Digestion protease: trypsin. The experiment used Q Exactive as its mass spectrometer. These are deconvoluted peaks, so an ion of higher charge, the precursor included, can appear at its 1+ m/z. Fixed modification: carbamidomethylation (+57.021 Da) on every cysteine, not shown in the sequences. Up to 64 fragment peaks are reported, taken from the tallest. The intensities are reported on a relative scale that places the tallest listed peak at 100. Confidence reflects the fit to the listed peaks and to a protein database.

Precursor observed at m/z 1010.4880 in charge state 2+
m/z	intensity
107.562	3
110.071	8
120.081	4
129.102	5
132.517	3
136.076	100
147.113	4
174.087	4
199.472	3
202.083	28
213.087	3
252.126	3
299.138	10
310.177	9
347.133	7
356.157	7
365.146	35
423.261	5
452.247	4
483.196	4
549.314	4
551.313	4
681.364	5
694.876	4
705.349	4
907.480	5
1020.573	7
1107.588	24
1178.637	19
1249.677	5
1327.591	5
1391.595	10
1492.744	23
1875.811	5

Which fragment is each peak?
129.10: y1-H2O | 136.08: Imm-Y | 147.11: y1 | 174.09: a2 | 202.08: b2 | 310.18: y2 | 347.13: b3-H2O | 365.15: b3 | 423.26: y3 | 551.31: y4 | 681.36: y12-NH3(2+) | 907.48: y7 | 1020.57: y8 | 1107.59: y9 | 1178.64: y10 | 1249.68: y11 | 1492.74: y14

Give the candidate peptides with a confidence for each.
NSYYGGEAASLNLEQLYK, 0.99